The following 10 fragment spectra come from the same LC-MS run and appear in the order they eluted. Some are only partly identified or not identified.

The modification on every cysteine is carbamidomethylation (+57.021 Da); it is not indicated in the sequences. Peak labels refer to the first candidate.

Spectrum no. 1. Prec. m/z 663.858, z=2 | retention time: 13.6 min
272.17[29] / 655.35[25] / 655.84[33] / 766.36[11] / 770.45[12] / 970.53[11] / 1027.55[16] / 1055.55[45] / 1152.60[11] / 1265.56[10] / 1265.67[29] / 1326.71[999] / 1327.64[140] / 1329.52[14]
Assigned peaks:
mz,ion
272.17,y2
770.45,y6
970.53,y8
1055.55,b9
1152.60,b10
1027.55,a9
655.35,parent-NH3^2
1326.71,parent
Sequence: AERAEQKLEPR (prob. 90%)
Monoisotopic mass: 1325.7052 Da
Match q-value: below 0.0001
Source protein: Sulfite reductase [NADPH] hemoprotein beta-component (cysI, Q8X7U2)

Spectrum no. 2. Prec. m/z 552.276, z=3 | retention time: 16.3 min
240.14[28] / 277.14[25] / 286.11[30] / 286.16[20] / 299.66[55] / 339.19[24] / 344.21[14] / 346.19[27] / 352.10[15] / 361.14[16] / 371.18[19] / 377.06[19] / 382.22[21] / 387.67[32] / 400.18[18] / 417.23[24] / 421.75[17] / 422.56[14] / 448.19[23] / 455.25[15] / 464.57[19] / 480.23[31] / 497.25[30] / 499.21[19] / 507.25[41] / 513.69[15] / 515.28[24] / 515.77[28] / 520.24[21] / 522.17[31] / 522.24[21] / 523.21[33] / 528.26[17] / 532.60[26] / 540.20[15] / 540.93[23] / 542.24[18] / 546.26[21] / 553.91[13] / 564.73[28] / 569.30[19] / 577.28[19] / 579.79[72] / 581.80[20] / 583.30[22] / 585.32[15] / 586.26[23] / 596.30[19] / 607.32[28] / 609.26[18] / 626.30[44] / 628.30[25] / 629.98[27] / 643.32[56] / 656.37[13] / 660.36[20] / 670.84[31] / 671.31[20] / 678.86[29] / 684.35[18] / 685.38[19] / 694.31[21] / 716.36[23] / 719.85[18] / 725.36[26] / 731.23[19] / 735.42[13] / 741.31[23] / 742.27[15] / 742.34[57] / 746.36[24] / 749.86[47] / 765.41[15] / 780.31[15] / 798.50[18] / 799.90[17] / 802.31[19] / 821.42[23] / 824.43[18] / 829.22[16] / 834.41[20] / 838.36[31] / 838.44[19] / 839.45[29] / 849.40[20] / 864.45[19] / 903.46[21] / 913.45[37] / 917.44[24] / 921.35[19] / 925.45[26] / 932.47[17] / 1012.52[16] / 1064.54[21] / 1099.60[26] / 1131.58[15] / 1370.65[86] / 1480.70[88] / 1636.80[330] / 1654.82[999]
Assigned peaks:
mz,ion
546.26,y5
515.28,y9^2
579.79,y10^2
1370.65,y12
749.86,y13^2
382.22,b3
497.25,b4
626.30,b5
725.36,b6
838.44,b7
1480.70,b13
528.26,y5-H2O
684.35,y6-H2O
913.45,y8-NH3
1012.52,y9-NH3
628.30,y11-H2O^2
480.23,b4-NH3
609.26,b5-NH3
821.42,b7-NH3
1654.82,parent
515.77,y9^2 isotope
Sequence: RQPDEVLDREAGNR (prob. 99%)
Monoisotopic mass: 1653.8183 Da
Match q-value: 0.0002
Source protein: Isochorismate synthase EntC (entC, P0AEJ3)

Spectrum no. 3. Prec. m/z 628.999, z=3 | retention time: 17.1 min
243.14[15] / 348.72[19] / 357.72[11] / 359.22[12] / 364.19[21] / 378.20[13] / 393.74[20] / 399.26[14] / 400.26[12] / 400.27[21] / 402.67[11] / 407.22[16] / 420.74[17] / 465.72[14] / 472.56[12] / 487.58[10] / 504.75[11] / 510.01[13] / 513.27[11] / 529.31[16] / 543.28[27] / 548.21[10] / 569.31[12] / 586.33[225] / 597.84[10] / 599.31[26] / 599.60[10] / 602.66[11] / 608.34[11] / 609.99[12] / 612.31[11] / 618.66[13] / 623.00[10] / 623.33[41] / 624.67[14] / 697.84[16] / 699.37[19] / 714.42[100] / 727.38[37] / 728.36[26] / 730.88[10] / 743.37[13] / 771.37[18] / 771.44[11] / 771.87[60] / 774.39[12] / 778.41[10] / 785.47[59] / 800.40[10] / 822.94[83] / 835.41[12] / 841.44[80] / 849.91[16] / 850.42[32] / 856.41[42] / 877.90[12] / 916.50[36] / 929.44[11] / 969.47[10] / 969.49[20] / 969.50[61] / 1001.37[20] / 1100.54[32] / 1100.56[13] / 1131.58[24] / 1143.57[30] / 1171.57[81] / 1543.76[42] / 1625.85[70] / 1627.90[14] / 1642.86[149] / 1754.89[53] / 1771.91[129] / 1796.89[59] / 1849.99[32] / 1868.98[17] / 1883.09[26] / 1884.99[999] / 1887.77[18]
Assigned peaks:
mz,ion
400.27,y3
529.31,y4
586.33,y5
714.42,y6
357.72,y6^2
785.47,y7
916.50,y8
1642.86,y14
1771.91,y15
243.14,b2
841.44,b7
969.50,b8
1100.54,b9
1171.57,b10
743.37,b13^2
569.31,y5-NH3
1625.85,y14-NH3
1754.89,y15-NH3
623.00,parent-H2O^3
623.33,parent-NH3^3
1884.99,parent
Sequence: LEALREEQMAKGEKPR (prob. 99%)
Monoisotopic mass: 1883.9887 Da
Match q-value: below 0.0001
Source protein: Glutamate--tRNA ligase (gltX, Q8XBN2)

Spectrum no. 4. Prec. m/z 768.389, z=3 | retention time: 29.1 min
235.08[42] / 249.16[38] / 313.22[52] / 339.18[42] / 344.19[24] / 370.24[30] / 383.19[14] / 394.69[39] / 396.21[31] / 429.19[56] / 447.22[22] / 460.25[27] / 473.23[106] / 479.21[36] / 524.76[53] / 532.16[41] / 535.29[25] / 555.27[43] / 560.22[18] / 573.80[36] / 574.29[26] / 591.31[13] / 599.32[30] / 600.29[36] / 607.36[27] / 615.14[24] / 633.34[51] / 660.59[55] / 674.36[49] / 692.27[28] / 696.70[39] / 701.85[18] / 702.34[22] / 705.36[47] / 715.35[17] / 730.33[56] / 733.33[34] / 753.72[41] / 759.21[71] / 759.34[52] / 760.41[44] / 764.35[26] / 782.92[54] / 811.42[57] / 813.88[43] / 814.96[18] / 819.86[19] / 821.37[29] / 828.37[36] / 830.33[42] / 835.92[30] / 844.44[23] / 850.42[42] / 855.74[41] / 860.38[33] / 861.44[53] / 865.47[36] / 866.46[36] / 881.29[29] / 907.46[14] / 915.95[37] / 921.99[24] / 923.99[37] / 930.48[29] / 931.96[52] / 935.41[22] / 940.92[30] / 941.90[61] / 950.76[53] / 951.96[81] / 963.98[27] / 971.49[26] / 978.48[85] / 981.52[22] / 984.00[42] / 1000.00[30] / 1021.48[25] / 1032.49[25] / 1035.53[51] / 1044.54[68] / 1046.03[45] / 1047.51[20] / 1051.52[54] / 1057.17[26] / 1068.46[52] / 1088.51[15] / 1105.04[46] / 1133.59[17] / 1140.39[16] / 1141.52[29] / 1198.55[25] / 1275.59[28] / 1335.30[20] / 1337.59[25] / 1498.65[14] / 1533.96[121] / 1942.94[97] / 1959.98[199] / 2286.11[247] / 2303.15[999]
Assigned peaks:
mz,ion
633.34,y6
861.44,y8
1047.51,y9
573.80,y10^2
915.95,y16^2
1959.98,y17
1044.54,y18^2
344.19,b3
473.23,b4
574.29,b5
702.34,b6
835.92,b14^2
978.48,b16^2
1035.53,b18^2
907.46,y16-NH3^2
1942.94,y17-NH3
971.49,y17-H2O^2
2303.15,parent
Sequence: NTKETQIDVQVWLDREGGSK (prob. 99%)
Monoisotopic mass: 2302.1553 Da
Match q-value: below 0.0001
Source protein: Histidine biosynthesis bifunctional protein HisB (hisB, Q9S5G5)

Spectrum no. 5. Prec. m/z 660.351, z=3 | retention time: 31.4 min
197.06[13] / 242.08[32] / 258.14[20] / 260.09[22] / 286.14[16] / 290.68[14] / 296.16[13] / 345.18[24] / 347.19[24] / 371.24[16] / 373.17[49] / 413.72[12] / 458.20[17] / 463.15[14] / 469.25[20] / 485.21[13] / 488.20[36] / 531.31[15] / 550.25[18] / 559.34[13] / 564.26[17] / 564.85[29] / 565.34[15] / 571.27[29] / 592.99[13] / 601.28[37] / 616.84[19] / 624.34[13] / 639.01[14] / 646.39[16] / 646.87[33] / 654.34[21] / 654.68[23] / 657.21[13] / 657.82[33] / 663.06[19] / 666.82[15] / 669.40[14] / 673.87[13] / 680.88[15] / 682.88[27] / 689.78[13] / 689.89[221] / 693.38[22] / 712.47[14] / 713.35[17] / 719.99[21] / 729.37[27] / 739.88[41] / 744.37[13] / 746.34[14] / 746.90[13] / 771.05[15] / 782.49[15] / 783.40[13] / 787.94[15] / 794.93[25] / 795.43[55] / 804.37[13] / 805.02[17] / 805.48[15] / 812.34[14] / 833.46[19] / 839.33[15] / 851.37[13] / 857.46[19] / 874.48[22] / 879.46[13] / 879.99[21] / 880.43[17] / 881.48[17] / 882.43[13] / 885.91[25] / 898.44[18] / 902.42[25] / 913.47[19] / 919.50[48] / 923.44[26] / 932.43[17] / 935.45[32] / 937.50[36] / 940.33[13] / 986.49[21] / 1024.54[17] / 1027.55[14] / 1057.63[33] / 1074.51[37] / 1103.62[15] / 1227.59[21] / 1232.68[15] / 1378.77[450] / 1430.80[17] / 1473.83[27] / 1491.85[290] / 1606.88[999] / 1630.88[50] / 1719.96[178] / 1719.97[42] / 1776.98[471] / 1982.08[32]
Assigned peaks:
mz,ion
347.19,y3
531.31,y5
1057.63,y9
564.85,y10^2
1378.77,y12
689.89,y12^2
1491.85,y13
1606.88,y14
1719.96,y15
1776.98,y16
260.09,b3
373.17,b4
488.20,b5
601.28,b6
851.37,b8
258.14,y2-H2O
680.88,y12-H2O^2
1473.83,y13-H2O
794.93,y14-H2O^2
795.43,y14-NH3^2
879.99,y16-H2O^2
242.08,b3-H2O
345.18,a4
654.68,parent-NH3^3
Sequence: DSGLDISYALRKEAIAEK (prob. 99%)
Monoisotopic mass: 1978.0371 Da
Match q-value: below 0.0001
Source protein: Ketol-acid reductoisomerase (NADP(+)) (ilvC, P58256)

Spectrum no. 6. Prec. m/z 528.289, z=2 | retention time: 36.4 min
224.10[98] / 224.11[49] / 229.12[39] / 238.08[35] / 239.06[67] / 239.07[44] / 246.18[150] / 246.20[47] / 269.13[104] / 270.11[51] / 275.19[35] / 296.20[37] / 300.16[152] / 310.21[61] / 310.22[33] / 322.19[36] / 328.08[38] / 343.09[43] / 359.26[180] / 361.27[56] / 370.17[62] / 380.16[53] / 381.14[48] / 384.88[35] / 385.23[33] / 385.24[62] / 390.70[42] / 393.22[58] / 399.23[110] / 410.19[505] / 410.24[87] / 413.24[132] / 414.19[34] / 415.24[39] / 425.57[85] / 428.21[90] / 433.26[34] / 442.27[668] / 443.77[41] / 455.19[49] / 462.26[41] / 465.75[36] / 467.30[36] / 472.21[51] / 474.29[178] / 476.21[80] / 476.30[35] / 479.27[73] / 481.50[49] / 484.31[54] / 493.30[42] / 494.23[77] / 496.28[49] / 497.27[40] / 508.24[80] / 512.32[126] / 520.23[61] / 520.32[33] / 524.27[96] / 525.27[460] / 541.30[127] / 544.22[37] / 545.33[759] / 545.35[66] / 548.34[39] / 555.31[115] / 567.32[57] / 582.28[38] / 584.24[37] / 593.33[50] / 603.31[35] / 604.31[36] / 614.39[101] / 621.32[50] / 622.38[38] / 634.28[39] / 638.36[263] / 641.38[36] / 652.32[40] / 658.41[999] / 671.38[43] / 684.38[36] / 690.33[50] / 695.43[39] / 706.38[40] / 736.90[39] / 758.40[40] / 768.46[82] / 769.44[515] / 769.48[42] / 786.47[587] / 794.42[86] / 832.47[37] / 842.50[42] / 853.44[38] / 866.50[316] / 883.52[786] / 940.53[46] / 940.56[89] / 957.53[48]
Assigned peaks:
mz,ion
246.18,y2
359.26,y3
474.29,y4
545.33,y5
582.28,b6
462.26,y9-NH3^2
Sequence: DQPLGADIVK (prob. 80%) / DQPGLADIVK (prob. 10%)

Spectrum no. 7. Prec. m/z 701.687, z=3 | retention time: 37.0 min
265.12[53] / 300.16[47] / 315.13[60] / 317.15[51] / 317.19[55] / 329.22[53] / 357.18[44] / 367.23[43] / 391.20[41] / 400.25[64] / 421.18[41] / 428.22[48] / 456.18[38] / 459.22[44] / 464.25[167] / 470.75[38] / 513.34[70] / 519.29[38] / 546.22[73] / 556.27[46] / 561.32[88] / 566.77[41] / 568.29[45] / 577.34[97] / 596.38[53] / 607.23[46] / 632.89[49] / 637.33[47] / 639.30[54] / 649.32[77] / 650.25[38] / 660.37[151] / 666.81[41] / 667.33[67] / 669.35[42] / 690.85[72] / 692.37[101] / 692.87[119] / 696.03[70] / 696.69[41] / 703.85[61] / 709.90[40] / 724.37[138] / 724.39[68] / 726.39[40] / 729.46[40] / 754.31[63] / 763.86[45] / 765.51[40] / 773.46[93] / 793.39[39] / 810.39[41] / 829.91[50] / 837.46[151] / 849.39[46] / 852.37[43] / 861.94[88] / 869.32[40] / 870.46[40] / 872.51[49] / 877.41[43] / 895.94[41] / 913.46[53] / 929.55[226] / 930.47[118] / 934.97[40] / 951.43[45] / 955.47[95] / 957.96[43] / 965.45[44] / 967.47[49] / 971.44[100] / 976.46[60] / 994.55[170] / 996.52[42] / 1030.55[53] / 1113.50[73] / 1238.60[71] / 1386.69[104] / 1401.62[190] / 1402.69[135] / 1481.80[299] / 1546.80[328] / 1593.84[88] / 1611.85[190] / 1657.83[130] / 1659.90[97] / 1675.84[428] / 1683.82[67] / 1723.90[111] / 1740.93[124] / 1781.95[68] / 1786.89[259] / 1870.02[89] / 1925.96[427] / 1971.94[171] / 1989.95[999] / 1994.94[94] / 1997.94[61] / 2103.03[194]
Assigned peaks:
mz,ion
464.25,y4
577.34,y5
724.37,y6
837.46,y7
561.32,y10^2
692.37,y12^2
1546.80,y13
1675.84,y14
1989.95,y17
300.16,b3
428.22,b4
763.86,b13^2
329.22,y3-CH4SO
513.34,y5-CH4SO
660.37,y6-CH4SO
773.46,y7-CH4SO
929.55,y9-CH4SO
1611.85,y14-CH4SO
1657.83,y14-H2O
829.91,y14-NH3^2
1786.89,y15-NH3
957.96,y16-H2O^2
1925.96,y17-CH4SO
1971.94,y17-H2O
849.39,b7-H2O
315.13,internal GEQ
692.87,y12^2 isotope
Sequence: IGEQEYFDKGVLM(+15.99)IAM(+15.99)VK (prob. 99%)
Monoisotopic mass: 2102.0428 Da
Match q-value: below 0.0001
Source protein: Ketol-acid reductoisomerase (NADP(+)) (ilvC, P58256)

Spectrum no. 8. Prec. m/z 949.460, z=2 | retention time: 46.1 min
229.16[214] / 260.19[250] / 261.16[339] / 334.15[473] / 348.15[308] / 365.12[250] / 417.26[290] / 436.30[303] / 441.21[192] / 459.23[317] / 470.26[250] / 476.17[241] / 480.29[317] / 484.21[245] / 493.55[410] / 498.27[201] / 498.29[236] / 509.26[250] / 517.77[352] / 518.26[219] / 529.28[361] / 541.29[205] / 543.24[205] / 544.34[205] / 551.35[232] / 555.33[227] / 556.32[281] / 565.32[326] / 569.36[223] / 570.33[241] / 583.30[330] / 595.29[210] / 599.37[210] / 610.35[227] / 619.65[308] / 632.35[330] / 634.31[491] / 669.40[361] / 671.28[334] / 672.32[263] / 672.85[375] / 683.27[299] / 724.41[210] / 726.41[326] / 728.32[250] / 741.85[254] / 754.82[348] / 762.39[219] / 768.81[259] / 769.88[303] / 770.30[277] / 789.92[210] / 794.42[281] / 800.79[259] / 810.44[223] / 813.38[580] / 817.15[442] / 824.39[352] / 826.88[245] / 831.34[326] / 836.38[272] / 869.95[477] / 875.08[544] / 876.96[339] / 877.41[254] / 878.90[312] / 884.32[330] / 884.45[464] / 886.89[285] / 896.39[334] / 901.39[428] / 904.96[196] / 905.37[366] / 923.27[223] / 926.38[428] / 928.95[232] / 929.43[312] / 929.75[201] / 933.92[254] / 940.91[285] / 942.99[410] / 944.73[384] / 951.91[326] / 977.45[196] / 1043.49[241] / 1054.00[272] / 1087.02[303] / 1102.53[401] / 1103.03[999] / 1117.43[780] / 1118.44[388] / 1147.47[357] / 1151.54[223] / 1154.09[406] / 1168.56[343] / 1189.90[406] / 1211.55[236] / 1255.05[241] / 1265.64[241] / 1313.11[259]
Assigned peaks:
mz,ion
831.34,y7
1117.43,y11
470.26,b5
Sequence: GIDALVVIGGDGSYM(+15.99)GAMR (prob. 40%) / GIDALVVIGGDGSYMGAM(+15.99)R (prob. 20%)

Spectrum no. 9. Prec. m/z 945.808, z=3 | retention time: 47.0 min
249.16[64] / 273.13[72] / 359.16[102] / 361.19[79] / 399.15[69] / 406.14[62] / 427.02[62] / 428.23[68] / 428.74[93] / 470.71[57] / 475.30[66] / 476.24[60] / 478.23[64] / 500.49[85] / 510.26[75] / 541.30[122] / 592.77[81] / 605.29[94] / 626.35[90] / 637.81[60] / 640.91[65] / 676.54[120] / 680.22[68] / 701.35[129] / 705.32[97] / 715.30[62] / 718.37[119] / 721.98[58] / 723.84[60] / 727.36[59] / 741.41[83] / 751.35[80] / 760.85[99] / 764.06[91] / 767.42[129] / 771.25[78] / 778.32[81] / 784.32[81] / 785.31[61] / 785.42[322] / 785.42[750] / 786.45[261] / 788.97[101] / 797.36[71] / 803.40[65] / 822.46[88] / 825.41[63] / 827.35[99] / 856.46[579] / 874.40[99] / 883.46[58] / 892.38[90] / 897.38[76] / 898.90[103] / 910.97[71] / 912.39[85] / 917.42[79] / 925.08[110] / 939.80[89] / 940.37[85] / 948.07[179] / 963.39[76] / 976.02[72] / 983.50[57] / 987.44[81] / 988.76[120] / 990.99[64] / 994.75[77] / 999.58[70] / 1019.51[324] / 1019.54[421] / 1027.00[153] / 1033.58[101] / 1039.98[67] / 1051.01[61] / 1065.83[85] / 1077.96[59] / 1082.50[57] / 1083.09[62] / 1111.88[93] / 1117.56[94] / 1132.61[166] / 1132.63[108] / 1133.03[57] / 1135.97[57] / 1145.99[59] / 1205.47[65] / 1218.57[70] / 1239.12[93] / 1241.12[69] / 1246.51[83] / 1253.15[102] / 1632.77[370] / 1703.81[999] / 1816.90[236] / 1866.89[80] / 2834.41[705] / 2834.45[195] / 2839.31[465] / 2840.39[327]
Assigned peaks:
mz,ion
785.42,y7
856.46,y8
1019.54,y9
510.26,y9^2
1132.61,y10
605.29,b5
718.37,b6
1632.77,b14
1703.81,b15
1816.90,b16
767.42,y7-H2O
1051.01,y19-NH3^2
701.35,b6-NH3
917.42,b8-NH3
939.80,parent-H2O^3
Sequence: IENTFLSEDQVDQLALYAPQATVNR (prob. 90%)
Monoisotopic mass: 2834.4087 Da
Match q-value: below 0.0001
Source protein: Aspartate carbamoyltransferase regulatory chain (pyrI, P0A7F5)

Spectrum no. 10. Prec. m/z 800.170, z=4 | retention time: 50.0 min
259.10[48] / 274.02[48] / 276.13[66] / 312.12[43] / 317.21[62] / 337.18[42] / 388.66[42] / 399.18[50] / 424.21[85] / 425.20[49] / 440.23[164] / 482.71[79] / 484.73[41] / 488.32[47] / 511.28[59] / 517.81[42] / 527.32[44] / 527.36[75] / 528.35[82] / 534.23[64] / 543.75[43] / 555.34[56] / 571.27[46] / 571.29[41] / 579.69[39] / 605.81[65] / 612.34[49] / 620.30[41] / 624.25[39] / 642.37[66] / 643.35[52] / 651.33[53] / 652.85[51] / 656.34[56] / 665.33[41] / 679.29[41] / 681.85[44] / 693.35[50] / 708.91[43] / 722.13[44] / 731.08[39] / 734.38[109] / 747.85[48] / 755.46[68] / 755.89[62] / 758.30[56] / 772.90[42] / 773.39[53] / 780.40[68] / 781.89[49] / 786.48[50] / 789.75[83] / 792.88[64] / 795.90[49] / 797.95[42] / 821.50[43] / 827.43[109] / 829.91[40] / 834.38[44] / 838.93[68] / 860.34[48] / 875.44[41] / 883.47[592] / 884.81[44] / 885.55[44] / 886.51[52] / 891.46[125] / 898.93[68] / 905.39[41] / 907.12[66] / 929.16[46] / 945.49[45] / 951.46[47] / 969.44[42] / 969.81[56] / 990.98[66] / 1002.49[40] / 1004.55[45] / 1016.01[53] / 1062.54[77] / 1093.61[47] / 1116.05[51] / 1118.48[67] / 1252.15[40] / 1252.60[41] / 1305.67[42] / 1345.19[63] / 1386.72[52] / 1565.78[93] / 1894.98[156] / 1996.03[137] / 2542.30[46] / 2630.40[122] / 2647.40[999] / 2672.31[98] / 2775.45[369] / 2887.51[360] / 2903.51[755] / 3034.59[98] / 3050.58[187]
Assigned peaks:
mz,ion
317.21,y3
527.36,y5
642.37,y6
755.46,y7
511.28,y9^2
891.46,y16^2
1894.98,y17
1996.03,y18
2647.40,y24
2775.45,y25
2903.51,y26
3050.58,y27
773.39,b13^2
1004.55,y9-NH3
2630.40,y24-NH3
534.23,b4-NH3
795.90,parent-NH3^4
Sequence: FFQQPALRDVTIEEFNAVAHELDPIVAK (prob. 90%)
Monoisotopic mass: 3196.6557 Da
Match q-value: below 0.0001
Source protein: Galactokinase (galK, P0A6T4)

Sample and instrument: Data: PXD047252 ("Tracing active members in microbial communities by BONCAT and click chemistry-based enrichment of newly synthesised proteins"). Species in the dataset: Saccharomyces cerevisiae and Escherichia coli str. K-12 substr. W3110. Conditions of this sample: extract: newly synthesised protein eluate (amino acid-blocked streptavidin beads). Peptides were generated by digestion with trypsin. The data come from Bruker Daltonics timsTOF series.